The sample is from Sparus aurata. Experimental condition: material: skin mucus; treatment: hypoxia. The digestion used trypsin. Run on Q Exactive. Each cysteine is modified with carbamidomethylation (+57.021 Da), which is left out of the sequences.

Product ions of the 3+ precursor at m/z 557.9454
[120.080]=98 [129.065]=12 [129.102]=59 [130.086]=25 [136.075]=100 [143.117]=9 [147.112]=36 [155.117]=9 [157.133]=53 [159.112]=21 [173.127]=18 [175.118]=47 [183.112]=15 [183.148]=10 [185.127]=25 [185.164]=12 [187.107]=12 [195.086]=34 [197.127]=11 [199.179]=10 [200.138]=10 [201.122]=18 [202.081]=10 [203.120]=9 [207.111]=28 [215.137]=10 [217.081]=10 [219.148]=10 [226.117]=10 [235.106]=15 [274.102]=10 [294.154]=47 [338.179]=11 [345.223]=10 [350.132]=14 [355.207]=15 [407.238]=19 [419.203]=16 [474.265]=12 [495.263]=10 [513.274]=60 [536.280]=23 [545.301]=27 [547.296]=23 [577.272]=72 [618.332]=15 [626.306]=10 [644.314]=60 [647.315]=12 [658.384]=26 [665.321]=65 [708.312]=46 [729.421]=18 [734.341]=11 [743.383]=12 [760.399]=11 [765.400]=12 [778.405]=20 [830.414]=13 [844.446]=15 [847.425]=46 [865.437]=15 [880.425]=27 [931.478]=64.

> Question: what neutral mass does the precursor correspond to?
Result 1670.814 Da; calc: (m/z − 1.00728) × 3.

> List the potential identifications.
GHVIEEISVMGTPM[Oxidation]R
Assignment confidence: very strong, 99%
Other possibilities: none in contention

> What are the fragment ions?
y1	175.12
y3	419.20
y5	577.27
y6	708.31
b2	195.09
b3	294.15
b4	407.24
b5	536.28
b6	665.32
b7	778.41
b8	865.44
y3-CH4SO	355.21
y5-CH4SO	513.27
y6-CH4SO	644.31
y7-CH4SO	743.38
y8-CH4SO	830.41
b6-H2O	647.32
b7-H2O	760.40
b8-H2O	847.43

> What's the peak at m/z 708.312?
For m/z 708.312, the assignment is y6: the last 6 residues (MGTPMR), charge 1+.